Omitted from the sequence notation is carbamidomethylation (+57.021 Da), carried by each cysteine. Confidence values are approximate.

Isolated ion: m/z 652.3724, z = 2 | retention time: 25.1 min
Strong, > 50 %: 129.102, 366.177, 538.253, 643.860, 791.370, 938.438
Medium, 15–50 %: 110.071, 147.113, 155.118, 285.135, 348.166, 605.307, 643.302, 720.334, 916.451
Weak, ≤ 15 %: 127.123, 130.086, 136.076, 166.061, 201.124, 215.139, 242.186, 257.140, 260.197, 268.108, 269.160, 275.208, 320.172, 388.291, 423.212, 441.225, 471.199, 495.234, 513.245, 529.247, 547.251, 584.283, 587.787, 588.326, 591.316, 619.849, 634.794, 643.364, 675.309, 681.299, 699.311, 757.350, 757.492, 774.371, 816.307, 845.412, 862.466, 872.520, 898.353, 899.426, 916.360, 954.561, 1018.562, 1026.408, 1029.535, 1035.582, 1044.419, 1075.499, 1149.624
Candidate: (+26)-KNYDGAVAALKK (80%)
Annotation: 147.113 [y1] | 275.208 [y2] | 388.291 [y3] | 757.492 [y8] | 872.520 [y9] | 1035.582 [y10] | 1149.624 [y11] | 155.118 [b1] | 269.160 [b2] | 547.251 [b4] | 675.309 [b6] | 774.371 [b7] | 845.412 [b8] | 423.212 [b8++] | 916.451 [b9] | 1029.535 [b10] | 129.102 [y1-H2O] | 130.086 [y1-NH3] | 1018.562 [y10-NH3] | 757.350 [b7-NH3] | 899.426 [b9-NH3] | 127.123 [a1] | 643.364 [p-H2O++] | 643.860 [p-NH3++] | 136.076 [immonium Y]

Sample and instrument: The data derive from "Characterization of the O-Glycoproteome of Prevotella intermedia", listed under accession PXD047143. Organism of origin: Prevotella intermedia ATCC 25611 = DSM 20706. Enzyme: trypsin. Data were collected on Orbitrap Fusion Lumos.